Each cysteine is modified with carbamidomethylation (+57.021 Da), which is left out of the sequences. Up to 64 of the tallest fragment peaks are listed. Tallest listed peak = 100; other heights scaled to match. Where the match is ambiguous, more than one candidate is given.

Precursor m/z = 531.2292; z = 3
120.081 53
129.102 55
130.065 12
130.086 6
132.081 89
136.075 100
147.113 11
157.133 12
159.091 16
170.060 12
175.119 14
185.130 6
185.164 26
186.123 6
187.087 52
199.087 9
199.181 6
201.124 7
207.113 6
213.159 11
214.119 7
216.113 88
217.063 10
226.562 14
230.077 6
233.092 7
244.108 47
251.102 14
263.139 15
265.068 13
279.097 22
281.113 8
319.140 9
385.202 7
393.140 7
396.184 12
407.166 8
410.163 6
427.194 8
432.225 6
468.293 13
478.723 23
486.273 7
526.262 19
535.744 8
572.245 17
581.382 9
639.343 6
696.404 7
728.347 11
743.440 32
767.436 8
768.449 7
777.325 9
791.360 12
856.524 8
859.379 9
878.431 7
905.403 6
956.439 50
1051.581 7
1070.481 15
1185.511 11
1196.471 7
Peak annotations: y2 = 281.113, y5 = 572.245, y6 = 728.347, y7 = 859.379, y8 = 956.439, y8²⁺ = 478.723, y9 = 1070.481, y9²⁺ = 535.744, y10 = 1185.511, b2 = 244.108, b3 = 407.166, a2 = 216.113, internal-DN = 230.077, internal-YD-CO = 251.102, internal-YD = 279.097, internal-PMR = 385.202, internal-YDN = 393.140, immonium F = 120.081, immonium Y = 136.075, immonium W = 159.091
Peptide call: GWYDNPMRPGHDF - 99%
Modified residues: none
Molecular formula: C72H94N20O20S
Source protein: ABC-type dipeptide transport system, periplasmic component (Ferpe_0761, H9UBI5)
Location: 596-608
Organism: Fervidobacterium pennivorans
Precursor neutral mass: 1590.666 Da
Specificity: one end was not made by the enzyme

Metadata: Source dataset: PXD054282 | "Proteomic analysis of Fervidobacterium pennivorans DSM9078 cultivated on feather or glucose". The sample analysed here came from Fervidobacterium pennivorans DSM 9078. Sample conditions: strain: DSM 9078; genome: CP003260. Digest: trypsin. Instrument | Orbitrap Exploris 480.